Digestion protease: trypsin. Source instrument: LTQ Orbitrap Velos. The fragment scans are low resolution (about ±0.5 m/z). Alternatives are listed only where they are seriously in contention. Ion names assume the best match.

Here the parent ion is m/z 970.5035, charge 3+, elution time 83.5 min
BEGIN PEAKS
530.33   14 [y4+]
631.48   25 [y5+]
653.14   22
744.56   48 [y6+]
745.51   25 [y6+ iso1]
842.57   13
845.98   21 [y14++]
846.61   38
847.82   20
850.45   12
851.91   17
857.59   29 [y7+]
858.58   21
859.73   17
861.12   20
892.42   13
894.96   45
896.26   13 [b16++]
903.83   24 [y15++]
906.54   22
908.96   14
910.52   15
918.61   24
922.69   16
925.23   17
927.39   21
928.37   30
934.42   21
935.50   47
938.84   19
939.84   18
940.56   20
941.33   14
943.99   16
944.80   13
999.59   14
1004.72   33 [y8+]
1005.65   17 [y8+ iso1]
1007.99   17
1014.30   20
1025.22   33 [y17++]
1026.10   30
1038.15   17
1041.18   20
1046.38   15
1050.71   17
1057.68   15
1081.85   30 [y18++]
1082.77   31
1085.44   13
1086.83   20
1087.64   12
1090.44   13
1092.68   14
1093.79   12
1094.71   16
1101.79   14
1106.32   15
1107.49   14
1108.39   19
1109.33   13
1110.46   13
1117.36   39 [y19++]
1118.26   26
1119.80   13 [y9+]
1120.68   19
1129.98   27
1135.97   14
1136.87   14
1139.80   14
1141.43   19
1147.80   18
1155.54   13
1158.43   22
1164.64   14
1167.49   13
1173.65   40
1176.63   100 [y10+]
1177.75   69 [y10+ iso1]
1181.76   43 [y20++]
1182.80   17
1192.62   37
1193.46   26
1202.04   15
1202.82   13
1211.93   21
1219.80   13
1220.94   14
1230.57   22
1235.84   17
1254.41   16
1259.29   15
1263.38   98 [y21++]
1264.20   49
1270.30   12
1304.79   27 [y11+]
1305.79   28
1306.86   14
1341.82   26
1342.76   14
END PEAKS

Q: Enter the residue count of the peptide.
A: A total of 25 residues.

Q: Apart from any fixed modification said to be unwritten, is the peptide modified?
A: No, none to report.

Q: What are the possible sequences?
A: EVGVYEAIKDDSWLKGDFILTVQQR (0.99)